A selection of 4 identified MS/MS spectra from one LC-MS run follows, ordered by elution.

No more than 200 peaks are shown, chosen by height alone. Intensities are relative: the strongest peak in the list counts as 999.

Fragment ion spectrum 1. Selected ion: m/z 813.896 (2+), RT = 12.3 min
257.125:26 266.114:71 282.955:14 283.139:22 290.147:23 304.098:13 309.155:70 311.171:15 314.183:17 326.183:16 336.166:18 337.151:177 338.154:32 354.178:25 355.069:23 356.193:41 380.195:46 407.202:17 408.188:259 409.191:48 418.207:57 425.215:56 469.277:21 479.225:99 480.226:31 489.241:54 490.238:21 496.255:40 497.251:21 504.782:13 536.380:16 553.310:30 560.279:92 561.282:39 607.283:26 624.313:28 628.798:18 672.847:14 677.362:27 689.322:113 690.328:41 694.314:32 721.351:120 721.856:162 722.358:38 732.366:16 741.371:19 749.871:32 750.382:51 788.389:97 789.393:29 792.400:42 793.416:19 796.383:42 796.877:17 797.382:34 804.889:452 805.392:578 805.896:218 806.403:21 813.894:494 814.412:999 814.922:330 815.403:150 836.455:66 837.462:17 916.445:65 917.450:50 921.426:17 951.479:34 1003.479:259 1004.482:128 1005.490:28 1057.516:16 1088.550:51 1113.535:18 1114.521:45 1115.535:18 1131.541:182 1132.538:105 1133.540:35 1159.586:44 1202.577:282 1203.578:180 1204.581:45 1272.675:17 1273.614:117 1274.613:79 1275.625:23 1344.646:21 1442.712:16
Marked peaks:
290.147,y2 +DR
418.207,y3 +Q
489.241,y4 +A
560.279,y5 +A
689.322,y6 +E
788.389,y7 +V
916.445,y8 +Q
1003.479,y9 +S
1131.541,y10 +Q
1202.577,y11 +A
1273.614,y12 +A
1344.646,y13 +A
721.351,y14++ +P
749.871,y15++ +G
283.139,b3 +QGP
354.178,b4 +A
425.215,b5 +A
496.255,b6 +A
624.313,b7 +Q
1113.535,y10-H2O
1114.521,y10-NH3
628.798,y12-NH3++
266.114,b3-NH3
336.166,b4-H2O
337.151,b4-NH3
407.202,b5-H2O
408.188,b5-NH3
479.225,b6-NH3
607.283,b7-NH3
694.314,b8-NH3
326.183,a4
804.889,parent-H2O++
805.392,parent-NH3++
813.894,parent++
311.171,internal PAAA
338.154,b4-NH3 iso1
409.191,b5-NH3 iso1
480.226,b6-NH3 iso1
561.282,y5 iso1
690.328,y6 iso1
721.856,y14++ iso1
722.358,y14++ iso2
789.393,y7 iso1
805.896,parent-NH3++ iso1
806.403,parent-NH3++ iso2
917.450,y8 iso1
1004.482,y9 iso1
1005.490,y9 iso2
1132.538,y10 iso1
1133.540,y10 iso2
1203.578,y11 iso1
1204.581,y11 iso2
1274.613,y12 iso1
1275.625,y12 iso2
Match: QGPAAAQSQVEAAQDR - 99%
Molecular formula: C65H107N23O26; Matched intensity: 69%; Bond coverage: 14 of 15

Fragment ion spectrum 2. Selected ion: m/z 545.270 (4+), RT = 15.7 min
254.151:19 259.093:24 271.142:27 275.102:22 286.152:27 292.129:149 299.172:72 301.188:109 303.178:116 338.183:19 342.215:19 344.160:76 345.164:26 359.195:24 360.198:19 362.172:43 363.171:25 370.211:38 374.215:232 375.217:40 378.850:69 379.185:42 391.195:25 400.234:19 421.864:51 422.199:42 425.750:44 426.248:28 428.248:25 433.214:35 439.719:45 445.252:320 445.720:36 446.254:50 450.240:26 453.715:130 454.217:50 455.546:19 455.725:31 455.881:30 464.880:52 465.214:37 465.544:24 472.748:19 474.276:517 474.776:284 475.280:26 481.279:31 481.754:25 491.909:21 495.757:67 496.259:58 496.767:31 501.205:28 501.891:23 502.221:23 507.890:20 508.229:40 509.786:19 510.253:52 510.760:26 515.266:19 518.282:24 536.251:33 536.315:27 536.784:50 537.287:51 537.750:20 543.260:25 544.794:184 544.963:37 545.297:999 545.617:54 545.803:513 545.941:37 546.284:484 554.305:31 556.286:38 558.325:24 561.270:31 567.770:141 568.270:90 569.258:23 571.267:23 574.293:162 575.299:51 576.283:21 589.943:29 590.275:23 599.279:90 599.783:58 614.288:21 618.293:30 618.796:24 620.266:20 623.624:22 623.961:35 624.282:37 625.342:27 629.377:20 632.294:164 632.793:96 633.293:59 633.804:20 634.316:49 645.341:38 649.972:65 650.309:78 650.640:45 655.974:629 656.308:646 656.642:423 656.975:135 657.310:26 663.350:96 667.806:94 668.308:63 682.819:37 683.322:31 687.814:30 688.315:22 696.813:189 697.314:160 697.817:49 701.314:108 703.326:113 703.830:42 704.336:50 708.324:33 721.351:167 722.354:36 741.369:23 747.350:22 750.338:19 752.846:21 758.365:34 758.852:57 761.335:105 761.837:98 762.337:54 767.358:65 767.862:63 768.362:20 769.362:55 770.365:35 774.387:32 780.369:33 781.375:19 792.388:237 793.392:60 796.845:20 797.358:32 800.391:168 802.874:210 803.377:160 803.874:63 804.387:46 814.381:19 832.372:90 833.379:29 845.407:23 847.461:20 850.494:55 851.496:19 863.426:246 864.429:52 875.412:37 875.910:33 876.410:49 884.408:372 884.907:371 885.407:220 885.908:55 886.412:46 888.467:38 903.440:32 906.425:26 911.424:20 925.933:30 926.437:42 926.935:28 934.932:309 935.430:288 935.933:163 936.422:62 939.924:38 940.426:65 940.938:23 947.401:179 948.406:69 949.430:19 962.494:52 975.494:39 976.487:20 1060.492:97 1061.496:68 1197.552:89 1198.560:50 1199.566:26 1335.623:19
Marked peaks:
303.178,y2 +QR
374.215,y3 +A
445.252,y4 +A
574.293,y5 +E
832.372,y7 +EE
947.401,y8 +D
1060.492,y9 +I
1197.552,y10 +H
599.279,y10++
667.806,y11++ +H
767.358,y13++ +QA
884.408,y15++ +YA
589.943,y15+++
934.932,y16++ +T
623.624,y16+++
655.974,y17+++ +P
286.152,y2-NH3
556.286,y5-H2O
814.381,y7-H2O
758.852,y13-NH3++
875.412,y15-H2O++
925.933,y16-H2O++
259.093,internal EE
271.142,internal AQA
344.160,internal PTY-H2O
362.172,internal PTY
561.270,internal PTYAQ
345.164,internal PTY-H2O iso1
375.217,y3 iso1
446.254,y4 iso1
575.299,y5 iso1
590.275,y15+++ iso1
599.783,y10++ iso1
623.961,y16+++ iso1
656.308,y17+++ iso1
656.642,y17+++ iso2
656.975,y17+++ iso3
668.308,y11++ iso1
767.862,y13++ iso1
768.362,y13++ iso2
833.379,y7 iso1
875.910,y15-H2O++ iso1
876.410,y15-H2O++ iso2
884.907,y15++ iso1
885.407,y15++ iso2
885.908,y15++ iso3
926.437,y16-H2O++ iso1
926.935,y16-H2O++ iso2
935.430,y16++ iso1
935.933,y16++ iso2
948.406,y8 iso1
1061.496,y9 iso1
1198.560,y10 iso1
1199.566,y10 iso2
Match: LVPTYAQAHHIDEEEAAQR - 99%
Molecular formula: C94H144N28O32; Matched intensity: 39%; Bond coverage: 13 of 18

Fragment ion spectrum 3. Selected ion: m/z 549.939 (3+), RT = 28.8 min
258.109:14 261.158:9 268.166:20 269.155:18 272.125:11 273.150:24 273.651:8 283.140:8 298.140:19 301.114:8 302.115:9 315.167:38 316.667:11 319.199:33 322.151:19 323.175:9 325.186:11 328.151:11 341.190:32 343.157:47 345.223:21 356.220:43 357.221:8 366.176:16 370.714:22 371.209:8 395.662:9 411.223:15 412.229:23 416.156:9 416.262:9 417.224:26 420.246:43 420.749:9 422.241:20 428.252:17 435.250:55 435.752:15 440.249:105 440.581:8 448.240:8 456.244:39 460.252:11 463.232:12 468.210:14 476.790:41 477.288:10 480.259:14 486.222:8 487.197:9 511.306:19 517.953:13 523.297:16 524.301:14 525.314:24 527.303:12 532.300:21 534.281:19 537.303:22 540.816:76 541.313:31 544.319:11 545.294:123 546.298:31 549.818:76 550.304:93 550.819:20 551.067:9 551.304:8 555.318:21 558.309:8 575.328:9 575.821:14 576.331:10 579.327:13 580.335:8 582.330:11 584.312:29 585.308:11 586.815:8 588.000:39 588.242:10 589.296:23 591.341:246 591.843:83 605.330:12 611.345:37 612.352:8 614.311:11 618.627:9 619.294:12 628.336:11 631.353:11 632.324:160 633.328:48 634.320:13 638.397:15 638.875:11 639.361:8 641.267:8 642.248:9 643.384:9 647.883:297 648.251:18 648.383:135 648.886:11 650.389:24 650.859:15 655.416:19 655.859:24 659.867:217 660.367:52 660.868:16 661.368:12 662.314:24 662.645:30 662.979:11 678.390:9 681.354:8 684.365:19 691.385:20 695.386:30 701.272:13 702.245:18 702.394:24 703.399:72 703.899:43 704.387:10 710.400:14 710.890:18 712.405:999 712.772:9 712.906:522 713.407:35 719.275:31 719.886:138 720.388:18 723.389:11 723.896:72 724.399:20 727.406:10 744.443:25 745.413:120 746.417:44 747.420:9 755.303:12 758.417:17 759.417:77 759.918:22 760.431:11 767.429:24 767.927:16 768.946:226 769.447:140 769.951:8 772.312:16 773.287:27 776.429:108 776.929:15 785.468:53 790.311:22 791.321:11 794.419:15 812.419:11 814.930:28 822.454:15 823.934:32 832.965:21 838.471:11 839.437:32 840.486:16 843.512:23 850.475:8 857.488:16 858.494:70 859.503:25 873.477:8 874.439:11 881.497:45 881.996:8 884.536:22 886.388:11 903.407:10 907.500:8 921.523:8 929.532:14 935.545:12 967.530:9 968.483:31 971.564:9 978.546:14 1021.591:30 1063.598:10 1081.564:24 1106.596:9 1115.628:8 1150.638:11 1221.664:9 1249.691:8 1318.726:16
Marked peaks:
319.199,y3 +TAK
448.240,y4 +E
545.294,y5 +P
273.150,y5++
632.324,y6 +S
316.667,y6++
745.413,y7 +L
858.494,y8 +L
929.532,y9 +A
648.251,b5
719.275,b6 +A
790.311,b7 +A
903.407,b8 +L
614.311,y6-H2O
727.406,y7-H2O
840.486,y8-H2O
701.272,b6-H2O
772.312,b7-H2O
773.287,b7-NH3
886.388,b8-NH3
273.651,y5++ iso1
546.298,y5 iso1
633.328,y6 iso1
746.417,y7 iso1
747.420,y7 iso2
791.321,b7 iso1
859.503,y8 iso1
Match: MTWDNAALLSPETAK - 90%
Molecular formula: C72H114N18O24S; Matched intensity: 13%; Bond coverage: 8 of 14

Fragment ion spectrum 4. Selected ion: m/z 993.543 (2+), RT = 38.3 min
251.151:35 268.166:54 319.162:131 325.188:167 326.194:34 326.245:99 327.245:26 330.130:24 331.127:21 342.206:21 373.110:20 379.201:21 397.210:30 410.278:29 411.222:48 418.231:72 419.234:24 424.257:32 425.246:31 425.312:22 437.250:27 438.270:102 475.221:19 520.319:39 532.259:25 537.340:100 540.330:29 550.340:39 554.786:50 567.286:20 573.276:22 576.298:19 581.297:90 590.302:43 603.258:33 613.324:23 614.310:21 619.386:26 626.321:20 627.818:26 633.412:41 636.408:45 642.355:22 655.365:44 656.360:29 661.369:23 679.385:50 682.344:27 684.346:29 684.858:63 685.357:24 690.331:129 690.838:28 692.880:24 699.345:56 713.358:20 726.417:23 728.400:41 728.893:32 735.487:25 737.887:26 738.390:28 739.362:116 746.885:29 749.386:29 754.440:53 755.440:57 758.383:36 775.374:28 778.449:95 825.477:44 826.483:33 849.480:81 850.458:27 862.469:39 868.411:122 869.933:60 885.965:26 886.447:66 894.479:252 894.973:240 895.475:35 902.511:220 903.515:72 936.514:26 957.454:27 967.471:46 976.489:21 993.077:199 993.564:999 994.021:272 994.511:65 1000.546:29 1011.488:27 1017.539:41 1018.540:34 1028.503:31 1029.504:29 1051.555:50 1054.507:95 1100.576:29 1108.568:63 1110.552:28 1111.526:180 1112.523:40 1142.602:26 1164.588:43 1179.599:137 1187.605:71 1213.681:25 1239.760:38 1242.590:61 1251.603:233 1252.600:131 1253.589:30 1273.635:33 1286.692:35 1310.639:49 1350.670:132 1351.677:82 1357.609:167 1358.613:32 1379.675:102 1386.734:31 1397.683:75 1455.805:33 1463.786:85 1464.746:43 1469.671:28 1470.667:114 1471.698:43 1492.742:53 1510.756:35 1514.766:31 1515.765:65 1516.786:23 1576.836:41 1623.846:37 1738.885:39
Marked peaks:
520.319,y4
633.412,y5 +L
902.511,y8 +PGD
1017.539,y9 +D
1164.588,y10 +M[+15.9949]
1251.603,y11 +S
1350.670,y12 +V
1463.786,y13 +L
1576.836,y14 +L
894.479,y16++ +PN
636.408,b6
735.487,b7 +V
1100.576,y10-CH4SO
1187.605,y11-CH4SO
862.469,y16-CH4SO++
885.965,y16-NH3++
619.386,b6-NH3
894.973,y16++ iso1
895.475,y16++ iso2
903.515,y8 iso1
1018.540,y9 iso1
1252.600,y11 iso1
1351.677,y12 iso1
Match: VVPNLLVSM[+15.9949]DPGDLFVVR - 99%
Molecular formula: C90H148N22O26S; Matched intensity: 22%; Bond coverage: 10 of 17

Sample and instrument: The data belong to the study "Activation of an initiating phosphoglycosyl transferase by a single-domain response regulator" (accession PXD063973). The sample was sourced from Myxococcus xanthus DK 1622. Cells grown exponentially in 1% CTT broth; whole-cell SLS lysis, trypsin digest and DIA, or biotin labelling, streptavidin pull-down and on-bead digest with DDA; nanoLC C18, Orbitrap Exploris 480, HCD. Recorded for this sample: strain: DK1622 background; material: cells. Protease for the digest: trypsin. Instrument = Orbitrap Exploris 480; fragmentation = HCD.